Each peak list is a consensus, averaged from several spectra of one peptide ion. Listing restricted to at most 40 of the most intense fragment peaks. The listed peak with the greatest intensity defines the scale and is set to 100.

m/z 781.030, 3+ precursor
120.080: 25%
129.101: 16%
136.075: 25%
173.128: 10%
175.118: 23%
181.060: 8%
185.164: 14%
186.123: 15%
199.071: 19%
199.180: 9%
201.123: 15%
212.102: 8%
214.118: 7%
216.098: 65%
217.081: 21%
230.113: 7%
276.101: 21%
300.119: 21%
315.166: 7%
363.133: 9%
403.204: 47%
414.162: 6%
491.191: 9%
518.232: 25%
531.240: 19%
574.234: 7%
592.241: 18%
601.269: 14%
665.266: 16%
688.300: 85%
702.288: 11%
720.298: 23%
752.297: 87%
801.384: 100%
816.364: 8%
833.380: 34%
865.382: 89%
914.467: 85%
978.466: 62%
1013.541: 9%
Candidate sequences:
  SQM(ox)QTQISETNVILSM(ox)DNNR (prob. 0.99)
Modifications: oxidation on M3 and oxidation on M16
Formula: C92H157N29O38S2
Theoretical neutral mass: 2340.0686 Da
Intensity explained: 86%
Protein match: Keratin, type II cytoskeletal 1 (KRT1, P04264)
Protein's organism: Homo sapiens
Marked peaks:
- y1+, 175.118
- y3+, 403.204
- y4+, 518.232
- y5+, 665.266
- y6+, 752.297
- y7+, 865.382
- y8+, 978.466
- b2+, 216.098
- b3+, 363.133
- b4+, 491.191
- b5+, 592.241
- b6+, 720.298
- b7+, 833.380
- y5-CH4SO+, 601.269
- y6-CH4SO+, 688.300
- y7-CH4SO+, 801.384
- y8-CH4SO+, 914.467
- y9-CH4SO+, 1013.541
- b2-NH3+, 199.071
- b5-H2O+, 574.234
- b6-H2O+, 702.288
- int. IS-CO, 173.128
- int. NV-CO, 186.123
- int. IS, 201.123
- int. QT-H2O, 212.102
- int. NV, 214.118
- int. SE, 217.081
- int. QT, 230.113
- int. QM(ox), 276.101
- int. TNV, 315.166

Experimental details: The origin of the sample is Homo sapiens. Which fragmentation method? HCD.